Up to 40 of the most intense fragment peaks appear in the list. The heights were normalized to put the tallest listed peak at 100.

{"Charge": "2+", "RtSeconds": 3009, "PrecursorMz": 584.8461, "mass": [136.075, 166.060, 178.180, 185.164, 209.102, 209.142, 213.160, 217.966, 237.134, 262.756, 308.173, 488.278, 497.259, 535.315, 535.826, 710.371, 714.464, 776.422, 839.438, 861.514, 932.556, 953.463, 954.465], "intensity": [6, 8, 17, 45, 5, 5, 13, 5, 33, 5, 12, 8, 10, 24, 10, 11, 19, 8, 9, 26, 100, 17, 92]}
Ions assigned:
ion	m/z
y_4	488.278
y_6	714.464
y_7	861.514
y_8	932.556
y_9²⁺	535.315
b_2	237.134
b_3	308.173
a_2	209.142
int. HA	209.102
Peptide matches:
* VHAFIIAELR | confident
PTMs: none
Chemical formula: C55H89N15O13
Theoretical neutral mass: 1167.6764 Da
Mass error: +1.0 ppm
Backbone bonds with an ion: 5 of 9
Protein match: AT21416p (Past1, Q8T8W3)
Position in protein: 309-318
Species: Drosophila melanogaster
Measured neutral mass: 1167.678 Da
Residues whose order the peaks leave open: A7-R10

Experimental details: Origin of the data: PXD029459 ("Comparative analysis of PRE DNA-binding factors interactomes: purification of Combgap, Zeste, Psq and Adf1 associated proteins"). Organism(s): Drosophila melanogaster. Experimental condition: strain: S2 cells; material: nuclear extract; extract: immunoprecipitation eluate. The protease here was trypsin. Instrument used: Orbitrap Fusion Lumos.